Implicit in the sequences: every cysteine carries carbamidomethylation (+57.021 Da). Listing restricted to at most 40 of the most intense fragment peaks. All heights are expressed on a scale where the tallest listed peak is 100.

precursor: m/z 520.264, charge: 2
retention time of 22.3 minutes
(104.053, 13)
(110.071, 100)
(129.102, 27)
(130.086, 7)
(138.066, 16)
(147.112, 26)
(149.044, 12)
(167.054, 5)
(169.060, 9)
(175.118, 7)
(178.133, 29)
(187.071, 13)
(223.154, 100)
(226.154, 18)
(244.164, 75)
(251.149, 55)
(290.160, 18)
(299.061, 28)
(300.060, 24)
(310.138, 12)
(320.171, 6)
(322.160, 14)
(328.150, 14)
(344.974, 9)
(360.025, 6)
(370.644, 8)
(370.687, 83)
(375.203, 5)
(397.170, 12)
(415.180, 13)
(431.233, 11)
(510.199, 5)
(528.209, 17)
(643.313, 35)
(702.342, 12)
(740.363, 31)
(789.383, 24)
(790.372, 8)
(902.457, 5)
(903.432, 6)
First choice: HISPETMPK (almost certain, 99%)
Calculated mass: 1038.5168 Da | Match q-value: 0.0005 | Precursor neutral mass: 1038.513 Da
Identified fragments:
| m/z | ion |
|---|---|
| 104.053 | Imm-M |
| 110.071 | Imm-H |
| 129.102 | y1-H2O |
| 130.086 | y1-NH3 |
| 147.112 | y1 |
| 223.154 | a2 |
| 226.154 | y2-H2O |
| 244.164 | y2 |
| 251.149 | b2 |
| 310.138 | internal PET-H2O |
| 320.171 | b3-H2O |
| 328.150 | internal PET |
| 375.203 | y3 |
| 415.180 | internal SPET |
| 702.342 | y6 |
| 789.383 | y7 |
| 902.457 | y8 |

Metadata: Protein digestion was performed with trypsin. Spectra were recorded on Q Exactive using HCD fragmentation.